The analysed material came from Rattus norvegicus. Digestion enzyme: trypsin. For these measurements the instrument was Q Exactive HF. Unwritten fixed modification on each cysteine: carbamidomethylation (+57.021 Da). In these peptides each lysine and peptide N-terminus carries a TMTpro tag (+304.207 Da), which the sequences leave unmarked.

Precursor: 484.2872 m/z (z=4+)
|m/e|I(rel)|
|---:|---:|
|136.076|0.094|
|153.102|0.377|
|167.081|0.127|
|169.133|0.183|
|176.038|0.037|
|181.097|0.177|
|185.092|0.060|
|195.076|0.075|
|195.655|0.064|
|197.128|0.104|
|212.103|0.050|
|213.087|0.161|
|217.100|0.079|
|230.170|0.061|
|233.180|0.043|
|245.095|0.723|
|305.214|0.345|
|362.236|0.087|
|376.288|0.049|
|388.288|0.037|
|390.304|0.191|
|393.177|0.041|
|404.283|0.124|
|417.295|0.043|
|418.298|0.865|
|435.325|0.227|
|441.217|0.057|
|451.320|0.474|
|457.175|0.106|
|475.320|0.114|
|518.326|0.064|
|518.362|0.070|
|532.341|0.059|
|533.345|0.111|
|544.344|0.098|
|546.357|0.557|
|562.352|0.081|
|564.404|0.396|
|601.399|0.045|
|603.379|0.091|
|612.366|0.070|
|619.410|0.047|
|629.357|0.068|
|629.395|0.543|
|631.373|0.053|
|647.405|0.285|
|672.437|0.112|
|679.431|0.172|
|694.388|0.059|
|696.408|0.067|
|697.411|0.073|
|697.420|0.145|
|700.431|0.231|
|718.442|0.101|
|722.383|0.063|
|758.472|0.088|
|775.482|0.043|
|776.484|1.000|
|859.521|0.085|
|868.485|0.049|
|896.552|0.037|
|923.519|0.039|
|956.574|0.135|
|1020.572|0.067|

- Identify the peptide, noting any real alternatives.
  LQTAPVPM[Oxidation]PDLK, very strong

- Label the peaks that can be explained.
  169.133 [int PV-CO], 185.092 [int PD-CO], 197.128 [int PV], 213.087 [int PD], 217.100 [int PM[Oxidation]-CO], 245.095 [int PM[Oxidation]], 305.214 [cleaved tag], 390.304 [a1+], 418.298 [b1+], 441.217 [int PVPM[Oxidation]], 451.320 [y1+], 457.175 [int PM[Oxidation]PD], 518.362 [a2+], 546.357 [b2+], 564.404 [y2+], 619.410 [a3+], 629.395 [b3-H2O+], 647.405 [b3+], 679.431 [y3+], 700.431 [b4-H2O+], 718.442 [b4+], 758.472 [y4-H2O+], 776.484 [y4+], 859.521 [y5-CH4SO+], 896.552 [b6-H2O+], 923.519 [y5+], 956.574 [y6-CH4SO+], 1020.572 [y6+]

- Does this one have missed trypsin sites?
  Zero missed sites.

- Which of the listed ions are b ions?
  b1, b2, b3 and b4.